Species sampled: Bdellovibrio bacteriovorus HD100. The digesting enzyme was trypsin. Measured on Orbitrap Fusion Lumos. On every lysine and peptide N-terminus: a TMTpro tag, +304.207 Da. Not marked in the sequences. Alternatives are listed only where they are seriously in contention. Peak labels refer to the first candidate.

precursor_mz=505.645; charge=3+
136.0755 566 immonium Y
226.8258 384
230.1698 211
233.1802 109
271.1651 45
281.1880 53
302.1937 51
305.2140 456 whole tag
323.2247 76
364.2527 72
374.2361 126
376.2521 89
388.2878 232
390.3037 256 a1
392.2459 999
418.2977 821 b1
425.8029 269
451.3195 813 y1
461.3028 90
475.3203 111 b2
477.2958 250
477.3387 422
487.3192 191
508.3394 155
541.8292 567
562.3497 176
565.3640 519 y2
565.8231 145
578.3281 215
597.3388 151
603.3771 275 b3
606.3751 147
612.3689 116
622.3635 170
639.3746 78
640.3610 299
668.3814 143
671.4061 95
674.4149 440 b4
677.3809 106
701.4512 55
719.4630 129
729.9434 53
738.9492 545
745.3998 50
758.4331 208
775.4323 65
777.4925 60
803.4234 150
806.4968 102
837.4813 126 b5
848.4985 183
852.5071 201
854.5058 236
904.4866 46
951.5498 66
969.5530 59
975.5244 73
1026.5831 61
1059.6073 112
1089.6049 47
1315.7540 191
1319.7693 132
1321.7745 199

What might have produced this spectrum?
LGQAYLNK (firm, 99%)